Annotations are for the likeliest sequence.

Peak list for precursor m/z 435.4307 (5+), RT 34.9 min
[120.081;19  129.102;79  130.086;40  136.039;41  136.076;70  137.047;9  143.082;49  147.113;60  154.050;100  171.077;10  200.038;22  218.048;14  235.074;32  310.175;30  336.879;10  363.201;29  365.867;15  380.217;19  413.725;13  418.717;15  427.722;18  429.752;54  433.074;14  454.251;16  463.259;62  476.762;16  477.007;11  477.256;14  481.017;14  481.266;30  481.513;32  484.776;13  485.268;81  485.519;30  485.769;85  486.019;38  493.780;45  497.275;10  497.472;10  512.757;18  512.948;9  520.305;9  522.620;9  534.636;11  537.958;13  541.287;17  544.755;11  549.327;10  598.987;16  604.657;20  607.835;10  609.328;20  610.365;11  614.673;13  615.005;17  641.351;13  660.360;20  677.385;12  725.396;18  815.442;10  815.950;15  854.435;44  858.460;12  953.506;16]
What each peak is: 147.113 y1; 310.175 y2; 660.360 y5; 380.217 y6++; 429.752 y7++; 493.780 y8++; 607.835 y10++; 614.673 y15+++; 235.074 b2; 544.755 b9++; 129.102 y1-H2O; 130.086 y1-NH3; 485.268 y8-NH3++; 171.077 b2-CH4SO; 610.365 PIRKD internal; 725.396 PIRKDD internal; 136.076 imm Y; 485.769 y8-NH3++ iso1; 615.005 y15+++ iso1
Candidates, best first:
1. SM[Oxidation]PIRKDDEVQVVRGHYK	near certain
Mods: oxidation on M2
Calculated monoisotopic mass: 2172.1110 Da
Precursor mass error: +2.8 ppm
Protein match: 60S ribosomal protein L26 (LOC113505833, A0A7E5WUF4)
Precursor neutral mass: 2172.117 Da
Order taken from the database: S1-M2, I4-D8, R14-H16

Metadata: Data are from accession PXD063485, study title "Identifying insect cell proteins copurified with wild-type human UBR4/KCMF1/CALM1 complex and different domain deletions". Biological source: Trichoplusia ni. Sample conditions: strain: High Five cells; material: purified recombinant human UBR4/KCMF1/CALM1 complex with copurified insect proteins; extract: HisTrap affinity and size-exclusion purification. Proteins were proteolysed with trypsin. Which instrument and fragmentation? Orbitrap Exploris 480 and HCD.